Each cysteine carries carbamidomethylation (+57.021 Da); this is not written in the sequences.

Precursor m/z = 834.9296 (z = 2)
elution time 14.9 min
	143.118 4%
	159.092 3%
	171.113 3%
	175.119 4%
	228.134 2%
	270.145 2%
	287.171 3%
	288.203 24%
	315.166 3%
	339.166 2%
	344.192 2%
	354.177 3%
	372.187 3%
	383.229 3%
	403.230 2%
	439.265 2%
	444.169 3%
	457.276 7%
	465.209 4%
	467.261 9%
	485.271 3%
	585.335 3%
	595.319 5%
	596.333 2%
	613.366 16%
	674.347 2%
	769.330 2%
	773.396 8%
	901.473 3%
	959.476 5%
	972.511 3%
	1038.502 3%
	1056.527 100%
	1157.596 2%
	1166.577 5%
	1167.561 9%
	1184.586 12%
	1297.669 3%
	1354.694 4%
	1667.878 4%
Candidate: GLGSGLQPWCPLDLR
Chance of being right: 99%
Mods: only the fixed ones
Precursor error: -0.4 ppm
Explained intensity: 87%
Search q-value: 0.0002
Annotation: y1 (175.119) | y2 (288.203) | y3 (403.230) | y5 (613.366) | y6 (773.396) | y7 (959.476) | y8 (1056.527) | y9 (1184.586) | y10 (1297.669) | y11 (1354.694) | b2 (171.113) | b3 (228.134) | b4 (315.166) | b5 (372.187) | b6 (485.271) | y9-H2O (1166.577) | y9-NH3 (1167.561) | b5-H2O (354.177) | b6-H2O (467.261) | b7-H2O (595.319) | a2 (143.118) | a4 (287.171) | a5 (344.192) | a6 (457.276) | internal-PWC (444.169) | internal-PWCPLD (769.330) | imm(W) (159.092)

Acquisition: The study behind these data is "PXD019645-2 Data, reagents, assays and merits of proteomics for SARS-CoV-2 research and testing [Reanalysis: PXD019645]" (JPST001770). Proteolytic enzyme: trypsin. The experiment used Orbitrap Fusion Lumos as its mass spectrometer.